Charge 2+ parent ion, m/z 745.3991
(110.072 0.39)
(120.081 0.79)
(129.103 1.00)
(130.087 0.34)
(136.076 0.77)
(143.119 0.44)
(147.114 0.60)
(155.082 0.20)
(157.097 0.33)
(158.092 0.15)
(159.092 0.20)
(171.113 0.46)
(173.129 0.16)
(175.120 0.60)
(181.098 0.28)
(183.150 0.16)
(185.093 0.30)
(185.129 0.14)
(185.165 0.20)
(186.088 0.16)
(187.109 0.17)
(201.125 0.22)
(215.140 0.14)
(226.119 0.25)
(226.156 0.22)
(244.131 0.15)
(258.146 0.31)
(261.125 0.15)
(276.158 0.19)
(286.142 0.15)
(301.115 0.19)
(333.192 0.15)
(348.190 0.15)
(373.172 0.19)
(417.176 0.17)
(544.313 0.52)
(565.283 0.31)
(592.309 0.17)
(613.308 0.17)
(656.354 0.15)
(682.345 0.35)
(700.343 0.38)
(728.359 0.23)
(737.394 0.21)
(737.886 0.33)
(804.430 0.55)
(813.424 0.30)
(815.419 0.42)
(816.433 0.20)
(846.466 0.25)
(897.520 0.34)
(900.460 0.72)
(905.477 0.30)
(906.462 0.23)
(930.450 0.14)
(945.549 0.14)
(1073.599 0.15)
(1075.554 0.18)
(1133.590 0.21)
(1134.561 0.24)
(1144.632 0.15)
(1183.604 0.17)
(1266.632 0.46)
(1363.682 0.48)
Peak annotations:
mz,ion
147.114,y1 +K
348.190,y4 +SGG
544.313,y6 +PV
804.430,y8 +PY
905.477,y9 +T
1133.590,y11 +DI
187.109,b2 +VS
244.131,b3 +G
129.103,y1-H2O
130.087,y1-NH3
226.119,b3-H2O
258.146,internal-SGI
286.142,internal-GID
373.172,internal-SGID
136.076,immonium Y
Possible peptides:
1. VSGIDITPYPVSGGK [99%]
Modified residues: none; Monoisotopic mass: 1488.7824 Da; Matched intensity: 30%; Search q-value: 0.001; Order not fixed by the main ion series: V1-S2, D5-I6, P8-Y9, P10-V11, S12-G14

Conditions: Proteolysis: trypsin. Dissociation method: HCD.